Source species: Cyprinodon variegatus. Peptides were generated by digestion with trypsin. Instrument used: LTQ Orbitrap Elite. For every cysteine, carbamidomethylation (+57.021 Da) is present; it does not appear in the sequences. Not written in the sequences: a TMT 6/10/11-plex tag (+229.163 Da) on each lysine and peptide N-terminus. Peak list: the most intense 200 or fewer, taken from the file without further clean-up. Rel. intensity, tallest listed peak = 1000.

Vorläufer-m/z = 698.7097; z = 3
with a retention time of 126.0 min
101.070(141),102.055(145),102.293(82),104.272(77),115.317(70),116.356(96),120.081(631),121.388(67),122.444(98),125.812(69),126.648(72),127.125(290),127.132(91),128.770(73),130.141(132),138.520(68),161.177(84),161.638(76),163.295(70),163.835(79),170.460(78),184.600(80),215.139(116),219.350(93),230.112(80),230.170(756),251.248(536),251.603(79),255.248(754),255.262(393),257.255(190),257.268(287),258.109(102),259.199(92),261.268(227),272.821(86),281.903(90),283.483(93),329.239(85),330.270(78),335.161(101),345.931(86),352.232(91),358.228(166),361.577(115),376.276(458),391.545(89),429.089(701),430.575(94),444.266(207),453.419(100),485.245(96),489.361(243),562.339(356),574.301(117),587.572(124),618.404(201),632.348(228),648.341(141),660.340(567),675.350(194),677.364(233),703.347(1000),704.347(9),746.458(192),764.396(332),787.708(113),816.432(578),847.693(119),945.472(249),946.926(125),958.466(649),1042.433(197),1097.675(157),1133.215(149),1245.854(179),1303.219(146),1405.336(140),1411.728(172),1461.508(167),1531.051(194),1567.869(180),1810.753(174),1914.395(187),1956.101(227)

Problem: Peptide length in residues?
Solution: Residue count: 13.

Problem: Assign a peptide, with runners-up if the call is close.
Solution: QSEELEQFQQELK
Confidence: 0.99
Other contenders: none found

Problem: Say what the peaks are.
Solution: 376.276 = y1, 489.361 = y2, 618.404 = y3, 746.458 = y4, 358.228 = b1, 574.301 = b3, 703.347 = b4, 816.432 = b5, 945.472 = b6, 675.350 = a4, 101.070 = imm. Q, 102.055 = imm. E, 120.081 = imm. F, 230.170 = intact tag, 127.125 = reporter, 127.132 = reporter, 130.141 = reporter, 704.347 = b4 isotope

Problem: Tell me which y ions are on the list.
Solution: y1, y2, y3 and y4.

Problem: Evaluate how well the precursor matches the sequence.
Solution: By calculation the m/z is 698.7088, which means an error of +1.3 ppm.

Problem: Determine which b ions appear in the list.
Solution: b1, b3, b4, b5 and b6.